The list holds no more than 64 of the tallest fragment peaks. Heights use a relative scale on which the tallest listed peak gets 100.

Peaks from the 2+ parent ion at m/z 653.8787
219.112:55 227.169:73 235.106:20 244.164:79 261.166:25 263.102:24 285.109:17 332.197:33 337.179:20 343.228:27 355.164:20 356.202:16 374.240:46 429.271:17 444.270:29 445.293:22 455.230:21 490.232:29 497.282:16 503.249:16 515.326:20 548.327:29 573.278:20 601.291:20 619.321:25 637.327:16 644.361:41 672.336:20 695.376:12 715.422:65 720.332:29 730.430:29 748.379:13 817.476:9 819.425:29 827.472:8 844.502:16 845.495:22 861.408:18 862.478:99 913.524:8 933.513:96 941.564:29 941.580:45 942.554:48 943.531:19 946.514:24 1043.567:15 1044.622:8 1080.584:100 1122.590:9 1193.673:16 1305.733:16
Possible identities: {"LLFAFAEATVPK": "99%"}
Formula: C64H99N13O16
Calculated monoisotopic mass: 1305.7333 Da
Precursor error: +7.3 ppm
Measured neutral mass: 1305.743 Da
Order not fixed by the main ion series: F5-A6, A8-T9, P11-K12
Peak annotations: [(244.16, "y2"), (343.23, "y3"), (515.33, "y5"), (644.36, "y6"), (862.48, "y8"), (933.51, "y9"), (1080.58, "y10"), (1193.67, "y11"), (374.24, "b3"), (445.29, "b4"), (946.51, "b9-H2O")]

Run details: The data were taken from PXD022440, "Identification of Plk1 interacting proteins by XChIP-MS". organism=Xenopus laevis. Sample conditions: material: chromatin immunoprecipitate from sperm nuclei replicated in egg extract; extract: formaldehyde cross-linked chromatin immunoprecipitation, in-gel tryptic digest. Protease used: trypsin. MS instrument: TripleTOF 4600.